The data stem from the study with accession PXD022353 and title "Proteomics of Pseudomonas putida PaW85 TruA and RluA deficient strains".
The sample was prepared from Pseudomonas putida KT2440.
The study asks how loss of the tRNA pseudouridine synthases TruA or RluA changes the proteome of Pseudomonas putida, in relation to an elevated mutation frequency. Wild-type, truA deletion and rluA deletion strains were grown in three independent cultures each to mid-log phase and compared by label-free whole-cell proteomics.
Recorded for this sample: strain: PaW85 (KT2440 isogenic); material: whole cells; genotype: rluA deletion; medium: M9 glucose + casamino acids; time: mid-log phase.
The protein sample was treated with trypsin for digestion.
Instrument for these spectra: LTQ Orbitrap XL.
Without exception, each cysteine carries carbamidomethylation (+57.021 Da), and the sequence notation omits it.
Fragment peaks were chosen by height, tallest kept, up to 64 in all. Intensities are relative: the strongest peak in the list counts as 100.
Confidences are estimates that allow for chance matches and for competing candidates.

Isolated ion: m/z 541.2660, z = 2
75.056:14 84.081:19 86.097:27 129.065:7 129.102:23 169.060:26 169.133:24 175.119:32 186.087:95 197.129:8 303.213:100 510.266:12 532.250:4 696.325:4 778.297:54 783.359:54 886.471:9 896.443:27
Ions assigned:
Imm-L/I	86.097
b2-17	169.060
y1	175.119
b2	186.087
y4	510.266
y6	696.325
y7	783.359
y8	896.443
Suggested sequence: GQISADYATR
ID confidence: 99%
Calculated monoisotopic mass: 1080.5200 Da; Precursor error: -2.3 ppm; Matched intensity: 51%; Backbone bonds with an ion: 5 of 9; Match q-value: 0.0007; Organism: Pseudomonas putida; Stretches of unproven order: G1-Q2, A5-D6, Y7-T9